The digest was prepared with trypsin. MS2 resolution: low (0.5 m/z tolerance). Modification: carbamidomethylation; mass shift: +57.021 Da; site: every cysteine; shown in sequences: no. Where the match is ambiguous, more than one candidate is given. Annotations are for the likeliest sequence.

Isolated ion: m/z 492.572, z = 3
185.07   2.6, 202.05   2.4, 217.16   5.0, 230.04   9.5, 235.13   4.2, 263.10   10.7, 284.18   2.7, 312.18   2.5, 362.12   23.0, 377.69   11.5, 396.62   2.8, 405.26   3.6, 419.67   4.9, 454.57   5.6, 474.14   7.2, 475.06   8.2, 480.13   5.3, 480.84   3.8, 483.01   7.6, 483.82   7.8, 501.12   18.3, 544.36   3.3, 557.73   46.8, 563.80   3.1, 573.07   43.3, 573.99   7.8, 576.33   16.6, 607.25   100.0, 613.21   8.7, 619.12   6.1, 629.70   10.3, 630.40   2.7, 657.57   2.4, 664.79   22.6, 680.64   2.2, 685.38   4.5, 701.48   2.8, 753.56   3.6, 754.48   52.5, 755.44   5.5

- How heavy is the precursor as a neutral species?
  The calculation (m/z − 1.00728) × 3 returns 1474.694 Da.

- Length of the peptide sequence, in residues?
  Number of residues: 11.

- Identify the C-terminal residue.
  Arginine, i.e. R.

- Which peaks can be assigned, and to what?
  y1 185.07
a2 235.13
b2 263.10
b3 or y5^2+ 362.12
y6^2+ 419.67
b4 475.06
y7^2+ 501.12
y8^2+ 557.73
b9-18^2+ 573.07
y9^2+ 607.25
y10^2+ 664.79

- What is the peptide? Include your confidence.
  FDVLYDDR[+10.0083]QER[+10.0083]
Certainty: very strong

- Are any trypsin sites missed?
  No missed sites.

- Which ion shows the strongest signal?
  Peak at m/z 607.25, assigned y9^2+: the last 9 residues (VLYDDRQER), charge 2+.